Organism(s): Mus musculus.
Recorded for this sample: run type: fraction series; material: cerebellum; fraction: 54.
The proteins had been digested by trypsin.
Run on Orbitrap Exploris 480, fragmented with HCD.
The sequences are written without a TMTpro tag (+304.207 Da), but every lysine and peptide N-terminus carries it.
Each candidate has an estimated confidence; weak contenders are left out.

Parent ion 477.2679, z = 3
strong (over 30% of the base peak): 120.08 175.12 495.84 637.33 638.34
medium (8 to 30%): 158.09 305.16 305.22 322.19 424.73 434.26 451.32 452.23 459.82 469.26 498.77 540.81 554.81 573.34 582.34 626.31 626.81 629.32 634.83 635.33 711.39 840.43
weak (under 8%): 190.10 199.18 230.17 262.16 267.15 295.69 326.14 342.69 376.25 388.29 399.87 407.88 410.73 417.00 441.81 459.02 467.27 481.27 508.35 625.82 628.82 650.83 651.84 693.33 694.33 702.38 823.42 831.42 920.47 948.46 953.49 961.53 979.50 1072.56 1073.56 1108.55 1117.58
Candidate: EREELFFR
Assignment confidence: 99%
Modifications: only the fixed ones | Precursor error: +9.3 ppm | Intensity explained: 51% | Cleavages seen: 7 of 7 | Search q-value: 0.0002 | Stretches of unproven order: none
Labelled peaks:
- imm. F, 120.08
- y1-NH3, 158.09
- y1, 175.12
- b2++, 295.69
- y2-NH3, 305.16
- intact tag, 305.22
- y2, 322.19
- b4++, 424.73
- b1, 434.26
- y3-NH3, 452.23
- y3, 469.26
- b5++, 481.27
- y7++, 498.77
- b6++, 554.81
- b2-NH3, 573.34
- y4, 582.34
- b3-NH3, 702.38
- y5, 711.39
- b4-NH3, 831.42
- y6, 840.43
- b5, 961.53
- y7-NH3, 979.50